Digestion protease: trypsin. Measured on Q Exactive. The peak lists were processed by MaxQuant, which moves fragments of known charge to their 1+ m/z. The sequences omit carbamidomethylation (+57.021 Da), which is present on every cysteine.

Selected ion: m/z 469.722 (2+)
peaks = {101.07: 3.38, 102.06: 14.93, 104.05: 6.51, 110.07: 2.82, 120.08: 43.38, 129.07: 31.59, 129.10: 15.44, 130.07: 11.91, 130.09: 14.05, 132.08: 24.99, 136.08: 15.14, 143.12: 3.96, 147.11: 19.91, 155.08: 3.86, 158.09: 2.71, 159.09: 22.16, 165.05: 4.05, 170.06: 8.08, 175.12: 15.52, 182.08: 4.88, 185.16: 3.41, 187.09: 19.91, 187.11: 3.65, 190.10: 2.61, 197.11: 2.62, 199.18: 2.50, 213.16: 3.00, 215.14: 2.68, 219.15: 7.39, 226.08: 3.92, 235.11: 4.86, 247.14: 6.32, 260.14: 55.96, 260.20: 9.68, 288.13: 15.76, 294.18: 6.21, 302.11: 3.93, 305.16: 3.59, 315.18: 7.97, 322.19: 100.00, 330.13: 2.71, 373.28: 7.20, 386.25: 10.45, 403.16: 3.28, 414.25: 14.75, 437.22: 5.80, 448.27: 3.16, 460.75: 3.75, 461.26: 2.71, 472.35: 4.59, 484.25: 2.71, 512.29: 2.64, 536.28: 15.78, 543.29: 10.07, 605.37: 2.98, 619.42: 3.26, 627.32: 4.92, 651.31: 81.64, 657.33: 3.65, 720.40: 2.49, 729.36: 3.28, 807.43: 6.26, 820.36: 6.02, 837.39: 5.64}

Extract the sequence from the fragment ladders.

The precursor m/z of 469.722 at charge 2+ translates to a neutral mass of 937.429 Da.

Reading from the C-terminal end, the y series starts at water plus a proton (19.018):
y1 175.12: +156.10 = R
y2 322.19: +147.07 = F
y3 437.22: +115.03 = D
y4 536.28: +99.06 = V
y5 651.31: +115.03 = D
y6 837.39: +186.08 = W
Mass difference, last y ion to MH+: 101.05 = T

b fragments, read from the N-terminus, starting with one proton (1.007):
b2 288.13: +287.12 = a gap (could be M + R, or T + W, in either order)
b3 403.16: +115.03 = D

Spectrum assigned to TWDVDFR (calc. 937.429 Da).

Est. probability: 99%
Explained peaks:
* 175.12 = y1+
* 322.19 = y2+
* 437.22 = y3+
* 536.28 = y4+
* 651.31 = y5+
* 837.39 = y6+
* 288.13 = b2+
* 403.16 = b3+
* 158.09 = y1-NH3+
* 305.16 = y2-NH3+
* 820.36 = y6-NH3+
* 260.14 = a2+
* 302.11 = internal WD
* 330.13 = internal DVD
* 120.08 = immonium F
* 159.09 = immonium W